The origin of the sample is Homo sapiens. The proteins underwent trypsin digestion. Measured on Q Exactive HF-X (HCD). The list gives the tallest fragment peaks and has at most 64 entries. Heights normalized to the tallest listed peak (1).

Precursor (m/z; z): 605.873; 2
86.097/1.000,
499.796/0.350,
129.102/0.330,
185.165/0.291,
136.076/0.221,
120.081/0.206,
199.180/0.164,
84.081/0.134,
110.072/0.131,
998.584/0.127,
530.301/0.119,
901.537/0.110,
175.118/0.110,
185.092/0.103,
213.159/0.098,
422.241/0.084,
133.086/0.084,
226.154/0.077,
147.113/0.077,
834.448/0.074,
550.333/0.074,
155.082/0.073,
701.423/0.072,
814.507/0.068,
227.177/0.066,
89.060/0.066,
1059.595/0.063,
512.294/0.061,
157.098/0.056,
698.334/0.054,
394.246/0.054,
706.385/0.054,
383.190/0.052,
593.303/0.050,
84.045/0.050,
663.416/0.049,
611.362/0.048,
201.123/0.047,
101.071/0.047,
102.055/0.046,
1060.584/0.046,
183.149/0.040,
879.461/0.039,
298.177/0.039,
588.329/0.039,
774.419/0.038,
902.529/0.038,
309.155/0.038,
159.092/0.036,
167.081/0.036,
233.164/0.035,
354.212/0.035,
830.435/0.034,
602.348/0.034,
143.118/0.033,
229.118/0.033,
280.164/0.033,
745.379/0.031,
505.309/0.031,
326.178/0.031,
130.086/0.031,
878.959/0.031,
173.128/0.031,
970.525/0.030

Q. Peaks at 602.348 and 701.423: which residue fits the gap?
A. The spacing comes out at 99.075. That corresponds to valine (V), residue mass 99.068.

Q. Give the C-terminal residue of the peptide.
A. K, lysine.

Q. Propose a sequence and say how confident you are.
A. {"VLPSIVNEVLK": "very strong, 99%"}

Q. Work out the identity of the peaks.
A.
147.113	y1
602.348	y5
701.423	y6
814.507	y7
901.537	y8
998.584	y9
499.796	y9^2
213.159	b2
129.102	y1-H2O
130.086	y1-NH3
185.165	a2
280.164	internal-LPS-H2O
298.177	internal-LPS
84.045	imm. E-H2O
84.081	imm. K-NH3
86.097	imm. L/I
102.055	imm. E
Probable co-eluting peptide: KLPPGGIPGIDLSDPKQLAEFAR (4+), giving y1 175.118, b6 550.333, y5 593.303, b7 663.416, y6 706.385, y7 834.448, y9 1059.595